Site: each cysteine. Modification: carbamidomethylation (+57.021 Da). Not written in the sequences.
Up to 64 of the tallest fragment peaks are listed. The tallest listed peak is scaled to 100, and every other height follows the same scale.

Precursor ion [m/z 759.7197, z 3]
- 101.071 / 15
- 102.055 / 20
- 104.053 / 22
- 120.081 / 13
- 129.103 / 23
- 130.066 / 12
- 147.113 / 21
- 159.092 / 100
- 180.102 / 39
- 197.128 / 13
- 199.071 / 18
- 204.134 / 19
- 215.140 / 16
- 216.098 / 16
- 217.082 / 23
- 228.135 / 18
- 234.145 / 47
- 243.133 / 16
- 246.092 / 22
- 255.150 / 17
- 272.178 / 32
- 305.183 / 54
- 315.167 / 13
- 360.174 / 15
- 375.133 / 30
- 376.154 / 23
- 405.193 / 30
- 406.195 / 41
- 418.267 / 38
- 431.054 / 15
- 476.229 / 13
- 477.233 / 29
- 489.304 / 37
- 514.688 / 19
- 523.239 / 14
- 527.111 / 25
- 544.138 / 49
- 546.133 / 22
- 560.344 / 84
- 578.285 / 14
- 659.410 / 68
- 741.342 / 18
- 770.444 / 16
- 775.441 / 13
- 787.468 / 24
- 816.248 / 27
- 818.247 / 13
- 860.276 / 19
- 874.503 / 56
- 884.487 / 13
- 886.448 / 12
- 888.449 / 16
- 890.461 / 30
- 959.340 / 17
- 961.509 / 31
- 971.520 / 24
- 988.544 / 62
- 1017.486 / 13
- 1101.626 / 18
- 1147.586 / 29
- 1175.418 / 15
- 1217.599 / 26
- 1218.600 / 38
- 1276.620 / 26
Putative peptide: LM[Oxidation]DLQTGLIEWADETEIRK
Estimated confidence: 90%
Other contenders: none
Modifications: oxidation on M2; Molecular formula: C99H161N25O34S; Calculated monoisotopic mass: 2276.1358 Da; Error: +0.6 ppm; Cleavages seen: 8 of 18; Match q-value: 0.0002
Matched peaks: 159.092 -> imm. W; 961.509 -> y8; 890.461 -> y7; 1147.586 -> y9; 1276.620 -> y10; 376.154 -> b3; 129.103 -> y1-H2O; 104.053 -> imm. M; 147.113 -> y1; 102.055 -> imm. E; 888.449 -> b8; 101.071 -> imm. Q; 197.128 -> b2-CH4SO; 775.441 -> y6; 886.448 -> y15-NH3 2+

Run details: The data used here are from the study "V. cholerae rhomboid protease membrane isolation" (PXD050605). The biological source of the sample is Vibrio cholerae O1 biovar El Tor str. N16961. Sample conditions: strain: N16961; material: membrane fraction; fraction: gel band 10. The digesting enzyme was trypsin. Instrument of acquisition: Orbitrap Fusion Lumos.